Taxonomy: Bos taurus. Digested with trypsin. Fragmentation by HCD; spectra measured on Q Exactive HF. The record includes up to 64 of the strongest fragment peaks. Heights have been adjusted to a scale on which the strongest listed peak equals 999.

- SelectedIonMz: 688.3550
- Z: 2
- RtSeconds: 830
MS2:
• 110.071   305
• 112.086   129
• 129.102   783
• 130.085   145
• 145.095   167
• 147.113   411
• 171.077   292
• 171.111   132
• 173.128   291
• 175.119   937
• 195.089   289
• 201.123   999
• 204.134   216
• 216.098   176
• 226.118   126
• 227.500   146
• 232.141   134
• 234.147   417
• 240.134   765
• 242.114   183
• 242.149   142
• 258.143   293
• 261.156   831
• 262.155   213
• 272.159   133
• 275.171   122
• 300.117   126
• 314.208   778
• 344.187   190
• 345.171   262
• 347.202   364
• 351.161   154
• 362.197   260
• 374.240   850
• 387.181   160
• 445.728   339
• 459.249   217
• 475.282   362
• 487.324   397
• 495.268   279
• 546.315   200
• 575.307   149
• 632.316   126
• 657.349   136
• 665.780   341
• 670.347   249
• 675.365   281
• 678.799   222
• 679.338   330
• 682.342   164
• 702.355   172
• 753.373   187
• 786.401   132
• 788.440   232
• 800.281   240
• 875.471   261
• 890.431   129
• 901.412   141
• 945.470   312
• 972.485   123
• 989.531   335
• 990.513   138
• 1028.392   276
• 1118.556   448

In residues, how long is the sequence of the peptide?
The peptide has 12 residues.

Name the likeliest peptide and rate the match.
EKENSLEAIQSK
Probability correct: 0.99

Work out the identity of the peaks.
129.102 (y1-H2O); 240.134 (b2-H2O); 1118.556 (y10); 234.147 (y2); 147.113 (y1); 475.282 (y4); 989.531 (y9); 679.338 (precursor-H2O 2+); 258.143 (b2); 675.365 (y6); 495.268 (y9 2+); 345.171 (y3-NH3); 875.471 (y8); 362.197 (y3); 788.440 (y7); 546.315 (y5); 344.187 (y3-H2O); 387.181 (b3); 130.085 (y1-NH3); 901.412 (b8); 657.349 (y6-H2O); 972.485 (y9-NH3)

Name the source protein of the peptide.
CAP-Gly domain containing linker protein 1 (CLIP1, A0A3Q1MMB2), residues 694 to 705.